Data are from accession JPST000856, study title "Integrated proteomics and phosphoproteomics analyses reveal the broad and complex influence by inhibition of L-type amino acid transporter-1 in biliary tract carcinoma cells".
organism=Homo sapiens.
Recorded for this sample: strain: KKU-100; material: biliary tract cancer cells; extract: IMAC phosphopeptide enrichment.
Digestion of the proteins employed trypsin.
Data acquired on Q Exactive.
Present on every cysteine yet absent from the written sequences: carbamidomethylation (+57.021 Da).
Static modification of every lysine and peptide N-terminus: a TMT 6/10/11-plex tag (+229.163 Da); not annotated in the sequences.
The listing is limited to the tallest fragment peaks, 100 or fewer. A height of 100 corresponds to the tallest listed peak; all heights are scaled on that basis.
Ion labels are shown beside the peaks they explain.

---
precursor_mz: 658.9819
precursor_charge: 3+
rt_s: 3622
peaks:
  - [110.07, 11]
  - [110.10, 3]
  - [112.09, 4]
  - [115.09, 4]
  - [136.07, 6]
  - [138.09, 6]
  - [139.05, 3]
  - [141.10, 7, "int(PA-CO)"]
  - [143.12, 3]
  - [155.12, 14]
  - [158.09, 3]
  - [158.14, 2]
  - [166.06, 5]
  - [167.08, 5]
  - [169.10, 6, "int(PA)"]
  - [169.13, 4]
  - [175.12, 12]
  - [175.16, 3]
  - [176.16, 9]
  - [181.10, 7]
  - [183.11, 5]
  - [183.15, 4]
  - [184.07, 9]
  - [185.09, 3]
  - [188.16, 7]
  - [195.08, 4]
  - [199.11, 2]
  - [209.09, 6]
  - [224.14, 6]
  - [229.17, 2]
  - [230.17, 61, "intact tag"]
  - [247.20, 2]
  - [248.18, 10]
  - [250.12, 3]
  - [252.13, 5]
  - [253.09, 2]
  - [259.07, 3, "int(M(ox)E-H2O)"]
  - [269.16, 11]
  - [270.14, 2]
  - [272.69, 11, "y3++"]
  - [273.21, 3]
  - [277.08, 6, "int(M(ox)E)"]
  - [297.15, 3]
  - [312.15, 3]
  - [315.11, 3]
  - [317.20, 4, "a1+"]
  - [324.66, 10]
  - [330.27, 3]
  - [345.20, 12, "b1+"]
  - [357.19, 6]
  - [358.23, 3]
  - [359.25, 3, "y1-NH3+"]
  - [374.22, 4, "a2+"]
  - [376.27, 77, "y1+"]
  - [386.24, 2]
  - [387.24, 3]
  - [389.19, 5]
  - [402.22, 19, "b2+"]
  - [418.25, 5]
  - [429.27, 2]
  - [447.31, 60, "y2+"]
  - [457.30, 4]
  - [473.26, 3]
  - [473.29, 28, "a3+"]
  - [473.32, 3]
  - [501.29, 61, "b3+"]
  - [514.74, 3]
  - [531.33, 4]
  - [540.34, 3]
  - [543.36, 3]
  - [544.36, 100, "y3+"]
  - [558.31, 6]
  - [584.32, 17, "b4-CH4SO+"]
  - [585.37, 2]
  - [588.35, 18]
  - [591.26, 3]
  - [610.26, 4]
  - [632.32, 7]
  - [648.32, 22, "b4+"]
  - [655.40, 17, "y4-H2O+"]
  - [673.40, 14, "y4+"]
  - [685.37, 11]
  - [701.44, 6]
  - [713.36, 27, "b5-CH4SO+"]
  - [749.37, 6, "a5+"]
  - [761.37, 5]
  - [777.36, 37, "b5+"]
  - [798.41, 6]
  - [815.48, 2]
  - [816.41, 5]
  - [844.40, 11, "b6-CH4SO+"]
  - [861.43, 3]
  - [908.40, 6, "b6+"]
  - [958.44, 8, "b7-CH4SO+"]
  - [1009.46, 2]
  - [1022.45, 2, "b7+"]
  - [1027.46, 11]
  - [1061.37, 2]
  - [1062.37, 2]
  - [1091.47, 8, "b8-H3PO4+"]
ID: DGVM(ox)EMNS(ph)IEPAK (confidence 99%)
Formula: C74[13C]8H138N17[15N]2O30PS2; Precursor mass error: -0.3 ppm; Explained intensity: 64%; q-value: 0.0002; Protein match: Solute carrier family 2, facilitated glucose transporter member 3 (SLC2A3, P11169); Residues: 478-490; Taxon: Homo sapiens; Measured neutral mass: 1973.924 Da; Residues the ladder does not order: S8-I9